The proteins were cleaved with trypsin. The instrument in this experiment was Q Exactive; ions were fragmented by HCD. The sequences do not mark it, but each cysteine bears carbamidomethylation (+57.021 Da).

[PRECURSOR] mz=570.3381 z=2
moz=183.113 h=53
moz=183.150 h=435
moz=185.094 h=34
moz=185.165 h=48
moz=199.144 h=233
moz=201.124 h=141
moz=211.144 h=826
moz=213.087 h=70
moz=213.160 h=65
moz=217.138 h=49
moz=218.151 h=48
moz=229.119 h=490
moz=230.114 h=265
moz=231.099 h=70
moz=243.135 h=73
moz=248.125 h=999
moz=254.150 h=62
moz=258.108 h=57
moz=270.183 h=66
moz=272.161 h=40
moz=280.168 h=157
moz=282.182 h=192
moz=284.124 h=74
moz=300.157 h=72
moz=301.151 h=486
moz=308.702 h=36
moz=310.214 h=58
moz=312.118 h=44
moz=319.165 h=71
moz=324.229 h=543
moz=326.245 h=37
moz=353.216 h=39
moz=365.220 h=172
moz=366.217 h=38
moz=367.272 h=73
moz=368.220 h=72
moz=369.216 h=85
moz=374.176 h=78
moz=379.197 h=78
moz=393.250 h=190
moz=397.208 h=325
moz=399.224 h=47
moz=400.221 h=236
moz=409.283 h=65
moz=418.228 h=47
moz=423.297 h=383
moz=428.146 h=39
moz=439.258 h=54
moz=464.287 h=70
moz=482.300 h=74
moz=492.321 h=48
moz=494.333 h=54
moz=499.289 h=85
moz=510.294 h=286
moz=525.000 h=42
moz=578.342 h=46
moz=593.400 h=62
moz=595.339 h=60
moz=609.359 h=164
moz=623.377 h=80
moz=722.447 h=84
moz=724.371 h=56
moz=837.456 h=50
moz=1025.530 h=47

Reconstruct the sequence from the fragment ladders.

Converting the precursor at m/z 570.3381 (2+) to neutral mass gives 1138.662 Da.

y-ion ladder, read starting at the C-terminus, from H2O plus a proton (19.018):
y2 248.125: +229.107 = possibly Q + T (order not shown)
y3 319.165: +71.040 = A
y4 418.228: +99.063 = V
Difference between MH+ and the last y ion: 721.44 = an unresolved gap

b ladder, read from the N-terminal end, beginning with a proton (1.007):
b2 229.119: +228.112 = possibly D + L/I, or E + V, or M + P (order not shown)
b3 300.157: +71.038 = A
b4 397.208: +97.051 = P
b5 510.294: +113.086 = L/I
b6 623.377: +113.083 = L/I
b7 722.447: +99.070 = V

So far the sequence reads [gap 228.112]APLLVVA[gap 229.107], with masses in place of the unread parts. Read L as L or I.

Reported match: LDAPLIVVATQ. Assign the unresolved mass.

The gap of 228.112 is LD, calculated 228.111.
The gap of 229.107 is TQ, calculated 229.106.
The whole peptide comes to 1138.660 Da, against 1138.662 measured.

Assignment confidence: 99%
Assignments: 248.125 y2, 319.165 y3, 418.228 y4, 229.119 b2, 300.157 b3, 397.208 b4, 510.294 b5, 623.377 b6, 722.447 b7, 230.114 y2-H2O, 231.099 y2-NH3, 301.151 y3-H2O, 400.221 y4-H2O, 499.289 y5-H2O, 379.197 b4-H2O, 201.124 a2, 272.161 a3, 369.216 a4, 482.300 a5, 183.150 int PL-CO, 185.165 int IV-CO, 199.144 int VV, 211.144 int PL, 213.160 int IV, 270.183 int VVA, 282.182 int APL, 284.124 int DAP, 324.229 int PLI, 326.245 int LIV, 423.297 int PLIV, 593.400 int PLIVVA